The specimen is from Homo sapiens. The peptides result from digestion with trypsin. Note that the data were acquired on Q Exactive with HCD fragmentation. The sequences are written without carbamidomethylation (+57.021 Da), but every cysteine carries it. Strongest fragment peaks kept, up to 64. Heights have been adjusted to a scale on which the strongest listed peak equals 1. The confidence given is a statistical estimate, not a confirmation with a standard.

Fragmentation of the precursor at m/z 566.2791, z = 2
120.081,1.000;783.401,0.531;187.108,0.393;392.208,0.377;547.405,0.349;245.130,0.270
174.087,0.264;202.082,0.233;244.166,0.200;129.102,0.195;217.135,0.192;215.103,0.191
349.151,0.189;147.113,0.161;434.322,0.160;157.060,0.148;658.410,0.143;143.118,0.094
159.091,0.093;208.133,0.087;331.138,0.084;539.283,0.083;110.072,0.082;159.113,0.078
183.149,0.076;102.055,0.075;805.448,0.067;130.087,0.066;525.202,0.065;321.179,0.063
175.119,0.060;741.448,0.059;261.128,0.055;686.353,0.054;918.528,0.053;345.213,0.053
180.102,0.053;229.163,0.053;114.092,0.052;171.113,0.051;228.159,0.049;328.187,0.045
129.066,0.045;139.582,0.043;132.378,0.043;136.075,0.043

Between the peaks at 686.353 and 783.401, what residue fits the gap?
The separation is 97.048, consistent with proline (P) at residue mass 97.053.

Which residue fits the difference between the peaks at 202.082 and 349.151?
The residue mass of phenylalanine (F) is 147.068, which matches the gap of 147.069.

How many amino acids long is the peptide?
Residue count: 10.

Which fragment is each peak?
120.081: imm(F)
783.401: y7
245.130: internal-FP
174.087: a2
202.082: b2
129.102: y1-H2O
217.135: internal-FP-CO
349.151: b3
147.113: y1
331.138: b3-H2O
539.283: y5
130.087: y1-NH3
321.179: y3
686.353: y6

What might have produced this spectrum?
1) NSFPFFASSK (99%)
Likely also present: DVLM[+15.9949]ISLTPK [z=2] - b2 215.103, y2 244.166, b3 328.187, y3 345.213, y6 658.410, y7 805.448, y8 918.528